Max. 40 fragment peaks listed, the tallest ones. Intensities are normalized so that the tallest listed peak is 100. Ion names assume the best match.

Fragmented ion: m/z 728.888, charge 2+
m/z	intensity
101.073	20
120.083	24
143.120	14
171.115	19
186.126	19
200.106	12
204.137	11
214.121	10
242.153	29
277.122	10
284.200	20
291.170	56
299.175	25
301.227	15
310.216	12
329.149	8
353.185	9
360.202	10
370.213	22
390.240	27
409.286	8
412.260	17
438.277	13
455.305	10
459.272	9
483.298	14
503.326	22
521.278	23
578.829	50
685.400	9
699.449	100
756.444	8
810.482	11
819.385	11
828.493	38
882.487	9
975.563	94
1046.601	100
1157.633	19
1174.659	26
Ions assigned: 120.083 imm(F), 186.126 a2, 214.121 b2, 329.149 b3, 521.278 y4, 882.487 y7
Peptide call: NVDFVTFIPNYK (probable)
Calculated mass: 1455.7398 Da; Share of listed intensity explained: 10%; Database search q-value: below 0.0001; From protein: Homoserine kinase (thrB, A0AB35G0P6); Neutral mass: 1455.761 Da

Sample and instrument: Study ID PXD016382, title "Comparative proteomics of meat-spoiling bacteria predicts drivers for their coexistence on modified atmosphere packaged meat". Proteins were proteolysed with trypsin. Precursors were fragmented using HCD; instrument: Q Exactive HF-X.